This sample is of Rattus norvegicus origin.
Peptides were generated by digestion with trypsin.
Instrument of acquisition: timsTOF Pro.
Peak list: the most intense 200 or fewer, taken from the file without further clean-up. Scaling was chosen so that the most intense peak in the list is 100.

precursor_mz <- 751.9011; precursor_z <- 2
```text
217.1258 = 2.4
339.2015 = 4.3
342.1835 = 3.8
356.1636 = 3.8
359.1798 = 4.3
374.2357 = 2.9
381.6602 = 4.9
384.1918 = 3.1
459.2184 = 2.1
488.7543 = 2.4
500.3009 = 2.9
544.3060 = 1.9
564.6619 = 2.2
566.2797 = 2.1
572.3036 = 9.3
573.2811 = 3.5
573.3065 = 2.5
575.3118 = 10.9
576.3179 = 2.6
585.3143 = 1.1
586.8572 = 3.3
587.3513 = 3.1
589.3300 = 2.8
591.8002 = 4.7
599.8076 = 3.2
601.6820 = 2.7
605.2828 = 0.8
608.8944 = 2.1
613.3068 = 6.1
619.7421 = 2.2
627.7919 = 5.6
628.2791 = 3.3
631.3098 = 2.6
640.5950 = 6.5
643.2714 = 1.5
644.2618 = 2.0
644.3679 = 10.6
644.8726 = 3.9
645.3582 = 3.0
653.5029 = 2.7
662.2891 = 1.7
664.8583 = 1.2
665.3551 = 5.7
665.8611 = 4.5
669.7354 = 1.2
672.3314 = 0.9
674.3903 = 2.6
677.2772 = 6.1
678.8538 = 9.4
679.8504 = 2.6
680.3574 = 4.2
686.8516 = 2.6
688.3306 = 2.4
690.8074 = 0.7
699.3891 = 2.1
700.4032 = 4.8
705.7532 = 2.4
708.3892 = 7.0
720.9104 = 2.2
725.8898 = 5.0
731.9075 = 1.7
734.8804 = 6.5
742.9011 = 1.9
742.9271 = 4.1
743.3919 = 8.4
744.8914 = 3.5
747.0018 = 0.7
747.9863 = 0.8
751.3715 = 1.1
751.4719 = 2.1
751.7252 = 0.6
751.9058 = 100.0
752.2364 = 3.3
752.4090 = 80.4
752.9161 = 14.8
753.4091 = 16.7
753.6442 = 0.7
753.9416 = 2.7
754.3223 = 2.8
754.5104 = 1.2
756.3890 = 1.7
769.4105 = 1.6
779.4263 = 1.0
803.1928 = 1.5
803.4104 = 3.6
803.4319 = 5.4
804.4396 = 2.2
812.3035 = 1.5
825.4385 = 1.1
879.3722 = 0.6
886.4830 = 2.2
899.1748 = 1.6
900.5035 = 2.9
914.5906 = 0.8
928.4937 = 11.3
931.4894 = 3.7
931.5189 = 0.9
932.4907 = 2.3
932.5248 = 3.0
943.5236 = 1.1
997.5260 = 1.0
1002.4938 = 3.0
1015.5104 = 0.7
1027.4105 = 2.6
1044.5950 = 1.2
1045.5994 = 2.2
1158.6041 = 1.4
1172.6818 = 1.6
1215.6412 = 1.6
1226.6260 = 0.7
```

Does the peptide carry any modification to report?
No modifications to list.

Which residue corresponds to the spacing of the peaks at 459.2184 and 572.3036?
With a residue mass of 113.0841, leucine or isoleucine (L/I) matches the gap of 113.0852.

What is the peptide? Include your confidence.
{"SQDKLKEVSNNIK": "high"}

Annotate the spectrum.
342.1835,b6-NH3^2
374.2357,y3
459.2184,b4
544.3060,a5
572.3036,b5
573.3065,b5 iso1
575.3118,y5
576.3179,y5 iso1
586.8572,y10^2
613.3068,b11-H2O^2
644.3679,y11^2
644.8726,y11^2 iso1
674.3903,y6
678.8538,b12^2
699.3891,y12-H2O^2
700.4032,b6
708.3892,y12^2
742.9011,precursor-H2O^2
743.3919,precursor-NH3^2
751.9058,precursor^2
752.4090,precursor^2 iso1
752.9161,precursor^2 iso2
803.4319,y7
804.4396,y7 iso1
928.4937,b8
931.5189,y8
997.5260,b9-H2O
1044.5950,y9
1172.6818,y10

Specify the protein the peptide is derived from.
Very-long-chain 3-oxoacyl-CoA reductase (Hsd17b12, Q6P7R8), residues 83 to 95.

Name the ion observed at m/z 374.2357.
The peak at m/z 374.2357 is assigned to y3, which represents the last 3 residues (NIK), charge 1+.